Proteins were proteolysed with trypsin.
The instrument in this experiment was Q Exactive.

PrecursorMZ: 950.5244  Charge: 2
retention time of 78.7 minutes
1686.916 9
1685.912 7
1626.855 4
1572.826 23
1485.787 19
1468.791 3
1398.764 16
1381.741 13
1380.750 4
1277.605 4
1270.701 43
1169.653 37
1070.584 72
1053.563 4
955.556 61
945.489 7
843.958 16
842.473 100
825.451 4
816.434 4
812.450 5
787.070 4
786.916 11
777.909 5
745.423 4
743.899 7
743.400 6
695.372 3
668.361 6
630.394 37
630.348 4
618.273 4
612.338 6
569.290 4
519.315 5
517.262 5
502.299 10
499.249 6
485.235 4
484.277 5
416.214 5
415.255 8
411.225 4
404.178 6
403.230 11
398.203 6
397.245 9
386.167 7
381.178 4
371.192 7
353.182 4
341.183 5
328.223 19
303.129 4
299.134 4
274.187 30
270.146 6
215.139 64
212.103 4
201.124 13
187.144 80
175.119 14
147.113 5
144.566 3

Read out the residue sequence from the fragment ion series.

The precursor at m/z 950.5244, charge 2+, has a neutral mass of 1899.034 Da.

y-ion series, C-terminus onward, starting at 19.018 (water plus a proton):
y1 175.119: +156.101 = R
y2 274.187: +99.068 = V
y3 403.230: +129.043 = E
y4 502.299: +99.069 = V
y5 630.394: +128.095 = K
y6 745.423: +115.029 = D
y7 842.473: +97.050 = P
y8 955.556: +113.083 = L/I
y9 1070.584: +115.028 = D
y10 1169.653: +99.069 = V
y11 1270.701: +101.048 = T
y13 1485.787: +215.086 = a gap consistent with N + T, or Q + S
y14 1572.826: +87.039 = S
y15 1685.912: +113.086 = L/I
From the last y ion to the whole peptide (MH+): 214.13 = a gap consistent with L/I + T

The b series is read from the N-terminus and starts from a proton (1.007):
b2 215.139: +214.132 = a gap consistent with L/I + T
b3 328.223: +113.084 = L/I
b4 415.255: +87.032 = S
b6 630.348: +215.093 = a gap consistent with N + T, or Q + S
b? 945.489: +315.141 = a gap consistent with E + W
b? 1626.855: +681.366 = a gap of unknown composition
The last b ion falls 255.18 short of MH+ minus water, which corresponds to a gap consistent with R + V

From these steps alone: <gap 214.132>LS<gap 215.093>TVDLPDKVEVR. L stands for leucine or isoleucine, which have the same mass.

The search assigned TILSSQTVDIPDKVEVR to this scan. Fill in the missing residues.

TI weighs 214.132, for the gap of 214.132.
SQ weighs 215.091, for the gap of 215.093.
Whole peptide: calculated 1899.031 Da, measured 1899.034.

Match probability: 0.99
Annotated peaks: y1 at 175.119; a2 at 187.144; int. LS at 201.124; b2 at 215.139; y2 at 274.187; int. SSQ at 303.129; b3 at 328.223; int. PDK at 341.183; b4-H2O at 397.245; y3 at 403.230; int. SSQT at 404.178; b4 at 415.255; int. LSSQ at 416.214; b5-H2O at 484.277; y4 at 502.299; int. PDKVE at 569.290; b6-H2O at 612.338; b6 at 630.348; y5 at 630.394; int. PDKVEV at 668.361; y13++ at 743.400; y13++ iso1 at 743.899; y6 at 745.423; y14-H2O++ at 777.909; y14++ at 786.916; b8-H2O at 812.450; y7-NH3 at 825.451; y7 at 842.473; b9 at 945.489; y8 at 955.556; y9-NH3 at 1053.563; y9 at 1070.584; y10 at 1169.653; y11 at 1270.701; b13-H2O at 1380.750; y13 at 1485.787; y14 at 1572.826; b15 at 1626.855; y15 at 1685.912; y15 iso1 at 1686.916